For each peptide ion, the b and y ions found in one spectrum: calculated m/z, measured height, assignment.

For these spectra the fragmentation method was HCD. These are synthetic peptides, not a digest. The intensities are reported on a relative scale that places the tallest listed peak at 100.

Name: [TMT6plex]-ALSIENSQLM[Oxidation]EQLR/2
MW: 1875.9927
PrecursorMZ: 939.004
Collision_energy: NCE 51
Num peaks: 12
175.119 50 y1
288.203 9 y2
301.207 100 b1
414.291 53 b2
416.262 11 y3
501.323 76 b3
545.304 6 y4
614.407 22 b4
743.450 26 b5
857.493 10 b6
944.525 4 b7
1072.584 1 b8

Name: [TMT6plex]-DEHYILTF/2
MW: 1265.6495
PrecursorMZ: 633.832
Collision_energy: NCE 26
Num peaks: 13
166.086 3 y1
267.134 18 y2
345.197 3 b1
380.218 5 y3
387.685 94 b4++
444.227 100 b5++
474.240 3 b2
500.769 58 b6++
551.293 20 b7++
611.299 33 b3
774.362 29 b4
887.446 28 b5
1000.530 11 b6

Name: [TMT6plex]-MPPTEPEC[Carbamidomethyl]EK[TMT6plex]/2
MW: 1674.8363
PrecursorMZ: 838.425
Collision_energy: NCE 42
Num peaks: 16
361.211 70 b1
376.276 42 y1
446.226 13 y5++
458.263 8 b2
505.318 22 y2
609.797 4 y8++
656.364 4 b4
658.324 13 y9++
665.349 37 y3
785.406 5 b5
794.392 10 y4
891.444 100 y5
1020.487 8 y6
1121.535 8 y7
1218.587 11 y8
1315.640 14 y9

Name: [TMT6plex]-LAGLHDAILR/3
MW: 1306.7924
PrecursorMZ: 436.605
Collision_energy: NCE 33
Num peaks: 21
175.119 25 y1
288.203 7 y2
343.254 11 b1
361.232 14 b5++
362.709 46 y6++
401.287 11 y3
414.291 13 b2
418.745 41 b6++
419.251 16 y7++
447.761 1 y8++
454.264 16 b7++
471.313 96 b3
472.324 73 y4
483.280 5 y9++
510.806 3 b8++
584.397 94 b4
587.351 100 y5
724.410 14 y6
837.494 1 y7
894.516 1 y8
965.553 2 y9

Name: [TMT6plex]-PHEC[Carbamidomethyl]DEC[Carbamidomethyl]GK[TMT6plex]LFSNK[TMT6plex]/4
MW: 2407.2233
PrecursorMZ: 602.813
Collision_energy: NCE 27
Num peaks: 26
232.645 14 b2++
297.166 17 b3++
376.276 20 y1
377.181 22 b4++
434.695 44 b5++
464.282 29 b2
490.319 23 y2
499.216 50 b6++
524.583 86 b9+++
562.278 100 b10+++
577.351 82 y3
579.231 21 b7++
593.324 19 b3
611.301 28 b11+++
626.395 57 y7++
640.311 11 b12+++
706.410 58 y8++
724.419 36 y4
770.932 27 y9++
786.371 10 b9++
828.445 24 y10++
837.503 6 y5
842.913 13 b10++
868.382 8 b5
908.460 14 y11++
972.982 7 y12++

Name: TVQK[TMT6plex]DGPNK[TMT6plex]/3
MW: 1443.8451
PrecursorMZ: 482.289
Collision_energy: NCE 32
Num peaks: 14
201.123 28 b2
294.189 38 y3++
322.700 9 y4++
329.182 4 b3
343.724 4 b4++
376.276 33 y1
490.319 33 y2
558.843 60 y6++
587.371 59 y3
622.872 100 y7++
644.393 41 y4
759.420 25 y5
801.467 12 b5
858.488 11 b6

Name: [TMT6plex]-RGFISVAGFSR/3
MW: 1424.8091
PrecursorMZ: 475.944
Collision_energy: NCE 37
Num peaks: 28
175.119 39 y1
193.639 6 b1++
205.113 1 y3++
222.150 8 b2++
262.151 5 y2
295.684 12 b3++
352.226 8 b4++
386.271 3 b1
395.742 36 b5++
409.219 6 y3
443.293 2 b2
445.276 20 b6++
466.241 52 y4
480.795 24 b7++
509.306 44 b8++
537.278 100 y5
582.840 8 b9++
590.361 12 b3
626.356 6 b10++
636.346 40 y6
703.445 8 b4
723.378 55 y7
790.477 17 b5
836.462 8 y8
889.546 4 b6
983.531 4 y9
1017.604 14 b8
1040.552 6 y10

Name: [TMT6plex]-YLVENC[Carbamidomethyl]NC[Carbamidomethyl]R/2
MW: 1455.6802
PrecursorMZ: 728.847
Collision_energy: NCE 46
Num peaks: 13
175.119 46 y1
335.150 10 y2
393.234 100 b1
449.193 9 y3
506.318 81 b2
605.386 44 b3
609.223 10 y4
723.266 16 y5
734.429 24 b4
848.472 9 b5
852.309 4 y6
951.377 7 y7
1064.461 4 y8

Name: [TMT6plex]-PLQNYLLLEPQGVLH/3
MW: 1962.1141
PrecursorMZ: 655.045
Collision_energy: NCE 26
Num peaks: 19
156.077 3 y1
269.161 12 y2
325.685 29 y6++
425.251 7 y4
440.307 4 b2
446.748 2 y8++
503.290 6 y9++
568.366 12 b3
650.362 100 y6
682.409 38 b4
779.405 26 y7
845.472 47 b5
892.489 36 y8
958.556 62 b6
1005.573 27 y9
1071.640 30 b7
1118.657 9 y10
1184.724 4 b8
1313.767 3 b9

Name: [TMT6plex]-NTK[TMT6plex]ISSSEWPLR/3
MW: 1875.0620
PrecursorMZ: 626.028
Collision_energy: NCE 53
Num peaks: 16
175.119 100 y1
288.203 4 y2
344.213 34 b1
385.256 27 y3
401.763 20 b3++
445.261 18 b2
458.305 9 b4++
501.821 11 b5++
545.337 11 b6++
571.335 24 y4
588.853 7 b7++
653.374 3 b8++
700.378 2 y5
802.519 5 b3
874.442 2 y7
961.474 3 y8